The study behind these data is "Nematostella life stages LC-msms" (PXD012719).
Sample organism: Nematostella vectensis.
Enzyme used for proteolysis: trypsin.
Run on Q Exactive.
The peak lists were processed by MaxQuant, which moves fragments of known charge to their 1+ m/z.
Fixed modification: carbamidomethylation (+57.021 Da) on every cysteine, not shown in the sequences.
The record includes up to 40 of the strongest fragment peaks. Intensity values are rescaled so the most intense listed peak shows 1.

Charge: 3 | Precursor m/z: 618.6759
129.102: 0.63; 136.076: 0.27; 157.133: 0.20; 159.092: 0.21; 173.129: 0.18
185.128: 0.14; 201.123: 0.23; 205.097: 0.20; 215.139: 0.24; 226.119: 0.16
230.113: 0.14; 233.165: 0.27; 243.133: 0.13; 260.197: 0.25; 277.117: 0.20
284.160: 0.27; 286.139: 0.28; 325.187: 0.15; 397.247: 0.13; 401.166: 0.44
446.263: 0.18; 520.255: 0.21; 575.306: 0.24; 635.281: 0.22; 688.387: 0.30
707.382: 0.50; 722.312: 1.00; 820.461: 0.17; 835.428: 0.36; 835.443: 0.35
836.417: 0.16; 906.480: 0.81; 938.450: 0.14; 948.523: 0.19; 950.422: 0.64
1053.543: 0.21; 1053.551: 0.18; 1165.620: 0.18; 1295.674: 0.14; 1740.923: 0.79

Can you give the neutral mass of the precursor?
The neutral mass is 1853.006 Da, from (m/z − 1.00728) × 3.

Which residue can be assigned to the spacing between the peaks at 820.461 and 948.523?
A difference of 128.062 is observed; it matches glutamine (Q), residue mass 128.059.

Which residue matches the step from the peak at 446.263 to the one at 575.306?
Gap: 129.043 | Match: glutamate (E) | Residue mass: 129.043

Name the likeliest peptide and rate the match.
1. IPGRPAIDQAFLEADKL	90%
2. IPGRPADIQAFLEADKL	5%

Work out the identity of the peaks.
260.20 y2 | 446.26 y4 | 575.31 y5 | 688.39 y6 | 820.46 b8 | 835.44 y7 | 906.48 y8 | 948.52 b9 | 1740.92 y16

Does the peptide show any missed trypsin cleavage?
Cleavage did not occur after K16; the total is 1.

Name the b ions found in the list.
b8 and b9.